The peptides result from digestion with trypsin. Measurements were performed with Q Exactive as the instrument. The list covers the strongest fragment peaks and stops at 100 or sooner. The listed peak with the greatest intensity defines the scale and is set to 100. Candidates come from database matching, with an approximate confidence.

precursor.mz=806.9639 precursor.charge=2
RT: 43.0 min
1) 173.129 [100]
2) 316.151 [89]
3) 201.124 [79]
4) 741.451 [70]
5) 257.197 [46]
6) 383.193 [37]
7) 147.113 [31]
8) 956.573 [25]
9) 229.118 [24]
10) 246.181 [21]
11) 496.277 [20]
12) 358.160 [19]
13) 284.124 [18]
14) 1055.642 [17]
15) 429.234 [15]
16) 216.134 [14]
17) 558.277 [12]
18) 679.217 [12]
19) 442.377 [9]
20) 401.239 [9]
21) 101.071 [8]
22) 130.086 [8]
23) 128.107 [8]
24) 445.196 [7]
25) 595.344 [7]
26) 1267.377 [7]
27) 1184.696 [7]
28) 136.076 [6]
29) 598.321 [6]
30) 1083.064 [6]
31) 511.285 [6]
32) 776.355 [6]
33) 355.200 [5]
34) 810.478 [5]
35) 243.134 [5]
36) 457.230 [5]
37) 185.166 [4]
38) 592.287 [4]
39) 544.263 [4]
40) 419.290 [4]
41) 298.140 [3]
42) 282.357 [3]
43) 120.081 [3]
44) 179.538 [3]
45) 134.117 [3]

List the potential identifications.
1) TVDIEVSKPGEVIVK (secure)

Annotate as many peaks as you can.
y1 = 147.113, y2 = 246.181, y7 = 741.451, y9 = 956.573, y10 = 1055.642, y11 = 1184.696, b2 = 201.124, b3 = 316.151, b4 = 429.234, b5 = 558.277, y1-NH3 = 130.086, b3-H2O = 298.140, a2 = 173.129, a4 = 401.239, int(SK) = 216.134, int(DI) = 229.118, int(IE) = 243.134, int(PGE) = 284.124, int(DIE) = 358.160, int(PGEV) = 383.193, int(VDIE) = 457.230, int(PGEVI) = 496.277, int(PGEVIV) = 595.344

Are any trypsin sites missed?
Zero.

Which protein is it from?
Helix-turn-helix domain-containing protein (FUT82_16235, A0A0B7H1F1, Treponema phagedenis), residues 342 to 356.

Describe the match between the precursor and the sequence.
m/z calculated: 806.9614. Resulting error: +3.0 ppm.